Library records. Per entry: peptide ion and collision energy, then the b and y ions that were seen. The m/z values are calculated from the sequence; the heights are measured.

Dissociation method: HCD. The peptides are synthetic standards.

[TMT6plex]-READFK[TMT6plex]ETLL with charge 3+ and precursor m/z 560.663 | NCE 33
<peaks>
351.193 1.00 b4^2
718.401 0.20 b8^2
667.877 0.15 b7^2
774.943 0.15 b9^2
979.603 0.15 y6
132.102 0.10 y1
245.186 0.10 y2
701.378 0.10 b4
258.161 0.05 b2^2
603.356 0.05 b6^2
</peaks>

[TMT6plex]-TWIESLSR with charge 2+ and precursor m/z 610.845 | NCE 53
<peaks>
175.119 1.00 y1
331.218 0.99 b1
517.297 0.55 b2
262.151 0.19 y2
630.381 0.18 b3
462.267 0.17 y4
759.424 0.12 b4
375.235 0.05 y3
591.310 0.03 y5
704.394 0.03 y6
846.456 0.02 b5
</peaks>

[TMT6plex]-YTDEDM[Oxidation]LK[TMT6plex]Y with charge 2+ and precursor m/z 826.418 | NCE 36
<peaks>
853.378 1.00 b5
609.308 0.71 b3
393.234 0.39 b1
539.339 0.32 y2
652.423 0.21 y3
738.351 0.18 b4
494.281 0.14 b2
799.459 0.07 y4
735.881 0.04 b8^2
1000.413 0.04 b6
</peaks>

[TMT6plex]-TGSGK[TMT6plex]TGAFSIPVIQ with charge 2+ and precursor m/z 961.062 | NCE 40
<peaks>
676.882 1.00 b10^2
633.366 0.51 b9^2
559.832 0.36 b8^2
733.424 0.23 b11^2
524.314 0.09 b7^2
1352.757 0.09 b10
1118.657 0.07 b8
1265.725 0.07 b9
331.218 0.06 b1
147.076 0.05 y1
260.160 0.05 y2
889.551 0.05 b5
781.951 0.04 b12^2
1047.620 0.04 b7
456.282 0.03 y4
475.271 0.03 b3
990.598 0.03 b6
388.239 0.02 b2
532.293 0.02 b4
831.485 0.02 b13^2
1465.842 0.01 b11
</peaks>

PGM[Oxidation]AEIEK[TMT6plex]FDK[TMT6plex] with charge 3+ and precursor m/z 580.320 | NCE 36
<peaks>
719.421 1.00 y8^2
619.381 0.89 y6^2
562.839 0.76 y5^2
683.903 0.69 y7^2
376.276 0.48 y1
155.081 0.45 b2
302.117 0.43 b3
498.318 0.43 y4^2
638.371 0.27 y3
821.450 0.25 y10^2
491.303 0.20 y2
373.154 0.11 b4
502.197 0.10 b5
792.939 0.10 y9^2
551.294 0.05 b8^2
1124.672 0.03 y5
1237.756 0.02 y6
615.281 0.01 b6
</peaks>

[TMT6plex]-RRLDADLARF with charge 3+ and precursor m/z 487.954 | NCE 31
<peaks>
385.745 1.00 b4^2
692.373 0.73 y6
478.777 0.72 b6^2
506.309 0.53 y4
570.838 0.24 b8^2
166.086 0.17 y1
535.319 0.11 b7^2
271.690 0.09 b2^2
621.336 0.08 y5
421.264 0.07 b5^2
538.796 0.07 y9^2
920.484 0.07 y8
807.400 0.06 y7
328.232 0.03 b3^2
</peaks>

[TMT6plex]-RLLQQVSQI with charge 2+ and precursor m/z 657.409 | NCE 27
<peaks>
591.861 1.00 b8^2
484.316 0.26 b6^2
527.832 0.23 b7^2
347.193 0.13 y3
967.625 0.10 b6
260.160 0.09 y2
434.782 0.09 b5^2
1054.657 0.08 b7
612.439 0.05 b3
740.498 0.05 b4
386.271 0.04 b1
574.320 0.03 y5
868.557 0.03 b5
370.753 0.02 b4^2
446.261 0.02 y4
702.378 0.02 y6
132.102 0.01 y1
499.355 0.01 b2
1182.716 0.01 b8
</peaks>

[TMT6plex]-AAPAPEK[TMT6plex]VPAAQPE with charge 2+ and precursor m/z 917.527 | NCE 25
<peaks>
795.474 1.00 b12^2
372.244 0.17 b2
731.445 0.11 b11^2
612.299 0.09 y6
611.882 0.08 b8^2
245.113 0.07 y2
695.927 0.07 b10^2
1222.756 0.06 b8
540.334 0.05 b4
301.207 0.04 b1
1462.810 0.04 y12
844.001 0.02 b13^2
1294.720 0.02 y10
373.172 0.01 y3
562.347 0.01 b7^2
766.430 0.01 b6
767.427 0.01 y13^2
1068.625 0.01 y8
1461.883 0.01 b11
1589.942 0.01 b12
</peaks>

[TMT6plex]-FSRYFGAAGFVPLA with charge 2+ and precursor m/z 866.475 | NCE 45
<peaks>
593.814 1.00 b9^2
603.350 0.82 y6
203.139 0.68 y2
300.192 0.56 y3
1186.621 0.56 b9
565.303 0.52 b8^2
377.239 0.51 b1
529.785 0.44 b7^2
1112.578 0.33 y11
620.372 0.25 b3
464.271 0.23 b2
667.348 0.16 b10^2
1058.562 0.16 b7
1129.599 0.14 b8
1333.689 0.10 b10
987.525 0.09 b6
765.409 0.06 b12^2
783.435 0.06 b4
</peaks>